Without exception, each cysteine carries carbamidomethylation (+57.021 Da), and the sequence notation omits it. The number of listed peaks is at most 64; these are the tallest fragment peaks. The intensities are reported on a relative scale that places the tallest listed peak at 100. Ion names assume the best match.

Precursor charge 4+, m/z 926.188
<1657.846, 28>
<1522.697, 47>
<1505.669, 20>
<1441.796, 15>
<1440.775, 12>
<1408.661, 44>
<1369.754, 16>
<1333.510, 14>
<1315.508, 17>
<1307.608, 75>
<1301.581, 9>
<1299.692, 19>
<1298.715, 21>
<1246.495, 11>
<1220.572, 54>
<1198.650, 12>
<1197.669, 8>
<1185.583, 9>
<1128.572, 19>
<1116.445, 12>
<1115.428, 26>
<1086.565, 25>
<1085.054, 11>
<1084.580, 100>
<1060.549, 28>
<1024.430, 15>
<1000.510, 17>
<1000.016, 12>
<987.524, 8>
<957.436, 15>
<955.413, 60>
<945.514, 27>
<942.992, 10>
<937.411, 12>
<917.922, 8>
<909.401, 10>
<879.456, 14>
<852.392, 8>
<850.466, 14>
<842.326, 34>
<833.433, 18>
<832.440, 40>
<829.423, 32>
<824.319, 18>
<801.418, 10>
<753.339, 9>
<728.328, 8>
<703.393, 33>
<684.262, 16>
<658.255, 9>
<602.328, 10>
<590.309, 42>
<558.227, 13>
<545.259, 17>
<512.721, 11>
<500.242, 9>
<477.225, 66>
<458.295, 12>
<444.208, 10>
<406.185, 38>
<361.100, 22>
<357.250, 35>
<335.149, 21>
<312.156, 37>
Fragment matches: 357.250 = y3 +PLK, 458.295 = y4 +T, 850.466 = y8, 987.524 = y9 +H, 1084.580 = y10 +P, 1197.669 = y11 +L, 1298.715 = y12 +T, 1369.754 = y13 +A, 1440.775 = y14 +A, 1657.846 = y16 +GC, 829.423 = y16++, 942.992 = y18++ +QV, 1000.016 = y19++ +N, 1085.054 = y21++ +GL, 1128.572 = y22++ +S, 684.262 = b6, 842.326 = b8 +SA, 955.413 = b9 +L, 1115.428 = b10 +C, 558.227 = b10++, 1246.495 = b11 +M, 1333.510 = b12 +S, 909.401 = b17++, 832.440 = y8-H2O, 833.433 = y8-NH3, 335.149 = b3-H2O, 824.319 = b8-H2O, 937.411 = b9-H2O, 1315.508 = b12-H2O, 658.255 = b12-H2O++, 1000.510 = y19++ M+1
Best match: SQHTDDSALCMSLSGLNQVGCAATLPHSSAFTPLK, 99%
Monoisotopic mass: 3700.7284 Da
Share of listed intensity explained: 47%
Bond coverage: 20 of 34
Protein match: DISP complex protein LRCH3 (LRCH3, Q96II8)
Protein's organism: Homo sapiens
Measured neutral mass: 3700.723 Da
Residues the ladder does not order: S1-D6, S7-A8, G15-L16, Q18-V19, G20-C21, S28-F31, P33-K35

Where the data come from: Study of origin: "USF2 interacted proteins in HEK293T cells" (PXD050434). The origin of the sample is Homo sapiens. Sample details: strain: HEK293T; material: cells; genotype: overexpression of GFP-USF2; treatment: GFP-Trap pull-down (bait GFP-USF2); extract: GFP-Trap eluate. Cleaved with trypsin. Instrument: Orbitrap Exploris 240, HCD.